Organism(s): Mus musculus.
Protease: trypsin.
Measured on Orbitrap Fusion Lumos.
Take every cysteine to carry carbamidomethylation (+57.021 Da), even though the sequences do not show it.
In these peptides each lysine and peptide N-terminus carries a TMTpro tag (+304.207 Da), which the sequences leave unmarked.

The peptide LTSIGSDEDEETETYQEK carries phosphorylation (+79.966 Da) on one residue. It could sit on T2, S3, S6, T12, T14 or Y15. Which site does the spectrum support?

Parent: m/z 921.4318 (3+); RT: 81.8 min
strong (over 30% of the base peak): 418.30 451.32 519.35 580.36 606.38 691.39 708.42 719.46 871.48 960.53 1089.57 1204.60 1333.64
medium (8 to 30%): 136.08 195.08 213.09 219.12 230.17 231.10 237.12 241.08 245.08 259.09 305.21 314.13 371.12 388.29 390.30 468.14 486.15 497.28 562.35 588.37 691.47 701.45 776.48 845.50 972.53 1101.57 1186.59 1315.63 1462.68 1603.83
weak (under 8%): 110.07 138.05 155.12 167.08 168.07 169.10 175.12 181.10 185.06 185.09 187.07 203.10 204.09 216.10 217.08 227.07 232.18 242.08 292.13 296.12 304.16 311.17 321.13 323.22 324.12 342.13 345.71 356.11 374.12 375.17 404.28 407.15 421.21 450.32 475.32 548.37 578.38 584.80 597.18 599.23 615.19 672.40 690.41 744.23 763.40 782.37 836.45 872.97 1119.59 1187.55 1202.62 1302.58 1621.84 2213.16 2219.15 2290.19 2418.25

Evidence: b3 at 606.38, b4 at 719.46 and b5 at 776.48. Fits S6. Does not fit S3. What is seen for b2 at 519.35, b3 at 606.38 and b4 at 719.46 fits S6 and does not fit T2. Localization to S6 is in line with b8 at 1187.55, y7 at 1202.62 and b9 at 1302.58; localization to T12 is not. Modified at S6: LTSIGS[Phospho]DEDEETETYQEK.

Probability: 0.99
Fragment assignments: 451.32 [y1]; 580.36 [y2]; 708.42 [y3]; 871.48 [y4]; 972.53 [y5]; 1101.57 [y6]; 1202.62 [y7]; 418.30 [b1]; 519.35 [b2]; 606.38 [b3]; 719.46 [b4]; 776.48 [b5]; 1187.55 [b8]; 1302.58 [b9]; 562.35 [y2-H2O]; 690.41 [y3-H2O]; 691.39 [y3-NH3]; 345.71 [y3-H2O++]; 588.37 [b3-H2O]; 701.45 [b4-H2O]; 845.50 [b6-H3PO4]; 960.53 [b7-H3PO4]; 1089.57 [b8-H3PO4]; 1204.60 [b9-H3PO4]; 1333.64 [b10-H3PO4]; 1462.68 [b11-H3PO4]; 390.30 [a1]; 578.38 [a3]; 691.47 [a4]; 203.10 [int ET-CO]; 213.09 [int ET-H2O]; 217.08 [int DE-CO]; 227.07 [int DE-H2O]; 231.10 [int ET]; 241.08 [int EE-H2O]; 245.08 [int DE]; 259.09 [int EE]; 292.13 [int YQ]; 356.11 [int EDE-H2O]; 374.12 [int EDE]; 136.08 [imm(Y)]; 305.21 [intact tag]